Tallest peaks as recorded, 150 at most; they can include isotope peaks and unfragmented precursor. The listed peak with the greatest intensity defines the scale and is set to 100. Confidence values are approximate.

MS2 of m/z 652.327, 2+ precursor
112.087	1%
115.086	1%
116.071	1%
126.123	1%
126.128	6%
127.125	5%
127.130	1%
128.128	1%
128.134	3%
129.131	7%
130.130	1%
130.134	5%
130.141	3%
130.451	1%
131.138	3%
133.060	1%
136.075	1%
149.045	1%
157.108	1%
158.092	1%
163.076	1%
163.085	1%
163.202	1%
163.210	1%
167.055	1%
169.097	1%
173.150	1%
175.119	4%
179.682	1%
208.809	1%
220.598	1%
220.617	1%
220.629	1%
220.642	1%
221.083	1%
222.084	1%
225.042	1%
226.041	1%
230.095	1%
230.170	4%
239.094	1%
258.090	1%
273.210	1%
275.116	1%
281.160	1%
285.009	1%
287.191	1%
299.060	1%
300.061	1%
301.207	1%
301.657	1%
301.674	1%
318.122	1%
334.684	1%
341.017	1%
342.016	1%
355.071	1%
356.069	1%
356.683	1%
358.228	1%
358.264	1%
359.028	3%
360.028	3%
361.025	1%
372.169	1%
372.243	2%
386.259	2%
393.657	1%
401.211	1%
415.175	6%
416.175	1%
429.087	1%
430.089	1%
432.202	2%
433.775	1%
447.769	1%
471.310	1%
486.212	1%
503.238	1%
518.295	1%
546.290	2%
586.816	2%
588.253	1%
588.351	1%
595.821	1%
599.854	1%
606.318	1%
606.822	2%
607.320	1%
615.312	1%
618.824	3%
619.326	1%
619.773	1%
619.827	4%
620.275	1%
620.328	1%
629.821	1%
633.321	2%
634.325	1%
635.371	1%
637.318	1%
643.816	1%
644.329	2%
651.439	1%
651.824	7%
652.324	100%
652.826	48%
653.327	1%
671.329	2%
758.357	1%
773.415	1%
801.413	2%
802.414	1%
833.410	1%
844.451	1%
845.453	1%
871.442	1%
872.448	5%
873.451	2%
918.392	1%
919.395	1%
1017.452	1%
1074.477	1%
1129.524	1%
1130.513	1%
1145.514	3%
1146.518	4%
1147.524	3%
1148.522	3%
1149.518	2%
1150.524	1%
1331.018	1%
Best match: [TMT6plex]-GVC[Carbamidomethyl]SPAAPC[Carbamidomethyl]R [confident]
Modifications: a TMT 6/10/11-plex tag on the N-terminus, carbamidomethylation on C3 and carbamidomethylation on C9; Calculated mass: 1302.6376 Da; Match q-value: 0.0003; Measured neutral mass: 1302.639 Da
Assignments: 112.09 = immonium R-17 | 126.12 = reporter ion | 126.13 = reporter ion | 127.13 = reporter ion | 127.13 = reporter ion | 128.13 = reporter ion | 128.13 = reporter ion | 129.13 = reporter ion | 130.13 = reporter ion | 130.13 = reporter ion | 130.14 = reporter ion | 131.14 = reporter ion | 157.11 = y1-18 | 158.09 = y1-17 | 175.12 = y1 | 230.17 = cleaved tag | 287.19 = b1 | 318.12 = y2-17 | 358.26 = a2 | 386.26 = b2 | 415.18 = y3-17 | 416.18 = y3-17 iso1 | 432.20 = y3 | 486.21 = y4-17 | 503.24 = y4 | 518.30 = a3 | 546.29 = b3 | 615.31 = b4-18 | 633.32 = b4 | 634.33 = b4 iso1 | 643.82 = p-17^2+ | 652.32 = p^2+ | 652.83 = p^2+ iso1 | 653.33 = p^2+ iso2 | 671.33 = y6 | 758.36 = y7 | 773.42 = a6 | 801.41 = b6 | 802.41 = b6 iso1 | 844.45 = a7 | 845.45 = a7 iso1 | 872.45 = b7 | 873.45 = b7 iso1 | 918.39 = y8 | 919.40 = y8 iso1 | 1017.45 = y9 | 1129.52 = b9

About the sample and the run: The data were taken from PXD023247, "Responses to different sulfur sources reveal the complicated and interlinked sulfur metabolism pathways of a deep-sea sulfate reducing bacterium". The biological material was derived from Oceanidesulfovibrio marinus. Enzyme: trypsin. Run on Q Exactive Plus, fragmented with HCD.